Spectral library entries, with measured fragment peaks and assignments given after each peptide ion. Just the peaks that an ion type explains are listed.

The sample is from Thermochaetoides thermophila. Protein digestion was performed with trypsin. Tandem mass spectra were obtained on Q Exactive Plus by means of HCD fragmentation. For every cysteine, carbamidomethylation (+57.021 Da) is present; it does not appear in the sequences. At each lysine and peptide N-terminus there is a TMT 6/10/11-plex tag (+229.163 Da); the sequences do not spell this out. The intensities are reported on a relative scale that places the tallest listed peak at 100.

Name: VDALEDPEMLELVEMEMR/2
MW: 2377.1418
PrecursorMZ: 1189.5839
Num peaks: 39
104.052 1 immonium M
158.092 2 y1-NH3
175.119 7 y1
227.102 2 PE internal
230.170 22 tag ion
243.133 2 LE internal
289.132 2 y2-NH3
301.243 13 a1
306.158 13 y2
329.238 16 b1
435.201 1 y3
444.264 44 b2
487.308 4 a3
515.301 25 b3
566.241 11 y4
600.268 1 PEMLE internal
600.389 6 a4
628.385 18 b4
695.283 4 y5
713.352 2 PEMLEL internal
729.433 4 a5
757.427 21 b5
794.351 4 y6
854.444 2 b6-H2O
872.454 100 b6
907.438 10 y7
1036.479 3 y8
1098.547 11 b8
1149.559 3 y9
1180.564 5 prec-H2O²⁺
1229.593 6 b9
1280.603 8 y10
1342.669 3 b10
1409.641 1 y11
1471.718 5 b11
1506.696 64 y12
1584.797 2 b12
1621.720 6 y13
1750.770 2 y14
P(correct): 90%

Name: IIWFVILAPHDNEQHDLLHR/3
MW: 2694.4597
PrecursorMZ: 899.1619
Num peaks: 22
110.071 28 immonium H
120.080 43 immonium F
159.091 42 immonium W
175.118 44 y1
230.169 89 tag ion
343.254 24 b1
456.337 34 b2
538.346 20 y4
642.417 30 b3
707.336 27 y11²⁺
755.861 40 y12²⁺
789.484 72 b4
888.554 100 b5
1001.638 56 b6
1047.526 19 y8
1114.718 28 b7
1161.577 22 y9
1162.580 23 y9 isotope
1185.759 16 b8
1276.595 25 y10
1413.656 19 y11
1510.708 41 y12
P(correct): 99%

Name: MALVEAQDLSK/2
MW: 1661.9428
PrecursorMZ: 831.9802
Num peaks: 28
230.170 100 tag ion
333.214 16 a1
361.209 39 b1
376.274 50 y1
404.252 10 a2
432.246 56 b2
463.306 26 y2
517.334 10 a3
545.330 64 b3
576.391 61 y3
616.403 5 a4
644.398 48 b4
691.422 23 y4
773.442 52 b5
802.450 7 y5-NH3
819.474 21 y5
822.972 18 prec-H2O²⁺
844.479 28 b6
890.514 38 y6
972.536 16 b7
1002.537 7 y7-NH3
1019.555 46 y7
1087.563 41 b8
1118.623 30 y8
1200.647 12 b9
1231.710 20 y9
1287.684 10 b10
1302.745 26 y10
P(correct): 99%

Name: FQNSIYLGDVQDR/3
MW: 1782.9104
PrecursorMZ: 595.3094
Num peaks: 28
120.080 8 immonium F
136.075 67 immonium Y
175.118 22 y1
230.170 11 tag ion
249.159 14 IY-CO internal
277.154 5 IY internal
286.138 3 LGD internal
349.243 3 a1
377.237 13 b1
401.176 3 y3-NH3
418.204 6 y3
505.291 21 b2
517.271 39 y4
619.339 34 b3
632.298 15 y5
678.375 16 a4
688.360 34 b4-H2O
689.318 100 y6
706.370 80 b4
791.460 16 a5
801.445 7 b5-H2O
802.402 45 y7
819.455 66 b5
948.441 3 y8-NH3
954.528 4 a6
965.466 70 y8
982.517 30 b6
1078.555 4 y9
P(correct): 99%

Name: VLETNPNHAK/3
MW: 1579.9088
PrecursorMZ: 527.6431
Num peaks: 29
110.071 40 immonium H
212.103 11 NP internal
230.170 28 tag ion
292.689 38 y3²⁺
329.238 15 b1
349.710 7 y4²⁺
376.275 56 y1
389.724 23 y5-NH3²⁺
398.236 31 y5²⁺
442.321 15 b2
447.312 91 y2
521.637 14 prec-H2O³⁺
521.967 91 prec-NH3³⁺
567.808 8 b8²⁺
571.364 37 b3
584.371 53 y3
654.401 12 b4-H2O
672.412 36 b4
681.387 6 y4-NH3
698.414 14 y4
758.460 16 a5
768.443 13 b5-H2O
769.433 13 b5-NH3
778.441 7 y5-NH3
786.455 100 b5
795.466 12 y5
883.508 6 b6
969.554 6 a7
997.549 35 b7
P(correct): 99%

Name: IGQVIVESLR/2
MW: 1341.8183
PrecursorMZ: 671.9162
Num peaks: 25
158.092 12 y1-NH3
175.119 51 y1
230.170 99 tag ion
271.176 9 y2-NH3
315.258 40 a1
343.253 60 b1
358.209 10 y3-NH3
375.234 39 y3
400.276 10 b2
528.334 27 b3
599.409 9 a4
603.346 9 y5
627.402 50 b4
662.911 11 prec-H2O²⁺
663.410 17 prec-H2O²⁺ isotope
716.429 16 y6
740.485 54 b5
815.496 17 y7
839.554 37 b6
943.557 14 y8
968.598 42 b7
1000.575 100 y9
1037.623 12 b8-H2O
1055.628 30 b8
1150.706 9 b9-H2O
P(correct): 99%